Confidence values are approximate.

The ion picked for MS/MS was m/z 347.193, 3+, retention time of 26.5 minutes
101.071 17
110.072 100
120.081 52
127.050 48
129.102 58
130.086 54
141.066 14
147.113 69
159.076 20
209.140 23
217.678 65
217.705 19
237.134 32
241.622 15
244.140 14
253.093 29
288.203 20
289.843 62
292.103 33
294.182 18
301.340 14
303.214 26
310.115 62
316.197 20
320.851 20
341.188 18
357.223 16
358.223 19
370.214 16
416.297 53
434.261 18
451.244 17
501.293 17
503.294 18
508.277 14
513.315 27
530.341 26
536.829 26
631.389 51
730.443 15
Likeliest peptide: GDHVTNLRK
ID confidence: confident, 99%
Modified residues: none
Calculated monoisotopic mass: 1038.5570 Da
Matched intensity: 62%
Cleavages seen: 7 of 8
Source protein: Ferritin heavy chain (Fth1, P09528)
Specificity: one end was not made by the enzyme
Order not shown by the fragments: G1-D2
Interpreted peaks: y1 (147.11), y2 (303.21), y3 (416.30), y4 (530.34), y5 (631.39), y5^2 (316.20), y7^2 (434.26), y7^3 (289.84), b3 (310.12), y1-H2O (129.10), y1-NH3 (130.09), y4-NH3 (513.32), y6-NH3^2 (357.22), b3-H2O (292.10), prec-H2O^3 (341.19), int HV-CO (209.14), int HV (237.13), int DH (253.09), Imm-H (110.07)

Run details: Sample: Mus musculus. Sample details: strain: C57BL/10J; extract: SDS lysate, MED FASP LysC and trypsin digest. Enzyme used for proteolysis: trypsin. Acquired on Q Exactive HF with HCD.